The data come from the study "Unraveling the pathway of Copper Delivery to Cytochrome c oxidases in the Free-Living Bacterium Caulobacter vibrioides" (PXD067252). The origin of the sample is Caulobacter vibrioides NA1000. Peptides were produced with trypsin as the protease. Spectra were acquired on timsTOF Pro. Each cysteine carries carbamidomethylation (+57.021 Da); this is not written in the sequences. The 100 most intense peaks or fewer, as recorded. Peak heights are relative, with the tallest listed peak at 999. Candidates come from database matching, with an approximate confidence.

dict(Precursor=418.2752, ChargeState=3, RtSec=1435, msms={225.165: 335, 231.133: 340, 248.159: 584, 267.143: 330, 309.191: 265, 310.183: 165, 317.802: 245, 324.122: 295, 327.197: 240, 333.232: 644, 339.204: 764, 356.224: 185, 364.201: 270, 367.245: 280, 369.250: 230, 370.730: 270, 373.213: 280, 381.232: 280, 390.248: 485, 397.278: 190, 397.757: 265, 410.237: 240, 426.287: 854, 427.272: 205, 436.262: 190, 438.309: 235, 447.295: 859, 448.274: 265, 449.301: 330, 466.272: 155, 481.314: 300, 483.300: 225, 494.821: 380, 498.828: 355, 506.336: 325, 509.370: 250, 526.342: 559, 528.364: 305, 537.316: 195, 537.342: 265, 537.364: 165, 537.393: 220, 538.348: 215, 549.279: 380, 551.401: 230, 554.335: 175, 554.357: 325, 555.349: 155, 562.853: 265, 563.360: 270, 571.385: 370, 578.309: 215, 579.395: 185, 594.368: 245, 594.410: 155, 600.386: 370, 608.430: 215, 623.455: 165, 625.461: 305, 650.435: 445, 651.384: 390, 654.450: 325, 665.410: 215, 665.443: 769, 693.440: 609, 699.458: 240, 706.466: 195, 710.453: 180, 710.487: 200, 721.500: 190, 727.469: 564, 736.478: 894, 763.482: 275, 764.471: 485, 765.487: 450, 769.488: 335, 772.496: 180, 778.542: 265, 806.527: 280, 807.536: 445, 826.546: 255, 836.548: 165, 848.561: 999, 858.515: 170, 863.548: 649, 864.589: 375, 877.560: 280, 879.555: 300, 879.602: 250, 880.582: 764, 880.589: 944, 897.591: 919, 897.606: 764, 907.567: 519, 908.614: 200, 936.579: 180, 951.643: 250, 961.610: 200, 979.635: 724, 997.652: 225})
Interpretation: KAGVAVRPILTK (confidence 99%)
Elemental formula: C57H105N17O14
Theoretical neutral mass: 1251.8027 Da
Error: +0.9 ppm
Share of listed intensity explained: 24%
Backbone bonds with an ion: 8 of 11
Ion assignments: [(897.591, "y8"), (339.204, "b4-NH3"), (979.635, "y9-NH3"), (248.159, "y2"), (727.469, "y6"), (526.342, "b6"), (390.248, "b8++"), (494.821, "b10-NH3++"), (571.385, "y5"), (498.828, "y9++"), (231.133, "y2-NH3"), (449.301, "y8++"), (554.357, "y5-NH3"), (367.245, "int(RPI)"), (562.853, "y11++"), (826.546, "y7"), (410.237, "b5-NH3"), (665.410, "b7-NH3"), (427.272, "b5"), (356.224, "b4"), (710.453, "y6-NH3")]